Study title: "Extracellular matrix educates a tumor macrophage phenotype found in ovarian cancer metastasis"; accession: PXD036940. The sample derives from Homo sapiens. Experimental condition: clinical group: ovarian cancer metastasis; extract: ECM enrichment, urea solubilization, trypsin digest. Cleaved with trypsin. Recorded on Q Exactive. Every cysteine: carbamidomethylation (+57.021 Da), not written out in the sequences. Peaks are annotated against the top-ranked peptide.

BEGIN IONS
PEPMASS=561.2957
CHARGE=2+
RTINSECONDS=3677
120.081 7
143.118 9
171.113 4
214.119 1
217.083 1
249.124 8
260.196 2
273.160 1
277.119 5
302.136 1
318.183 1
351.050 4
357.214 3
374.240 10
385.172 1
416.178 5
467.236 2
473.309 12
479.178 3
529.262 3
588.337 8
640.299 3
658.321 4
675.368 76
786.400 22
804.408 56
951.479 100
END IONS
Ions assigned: {"260.196": "y2 +LK", "374.240": "y3 +N", "473.309": "y4 +V", "588.337": "y5 +D", "675.368": "y6 +S", "804.408": "y7 +E", "951.479": "y8 +F", "171.113": "b2 +AV", "318.183": "b3 +F", "357.214": "y3-NH3", "786.400": "y7-H2O", "467.236": "y8-H2O++", "143.118": "a2", "214.119": "internal VN", "217.083": "internal ES", "249.124": "internal FE-CO", "277.119": "internal FE", "302.136": "internal SDV", "416.178": "internal SDVN", "479.178": "internal FESD", "120.081": "imm. F"}
Peptide: AVFESDVNLK (99%)
PTMs: none; Bond coverage: 7 of 9; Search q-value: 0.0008; Protein match: Platelet glycoprotein 4 (CD36, P16671); Organism: Homo sapiens; Neutral mass: 1120.577 Da; Specificity: one end was not made by the enzyme; Order not shown by the fragments: A1-V2, L9-K10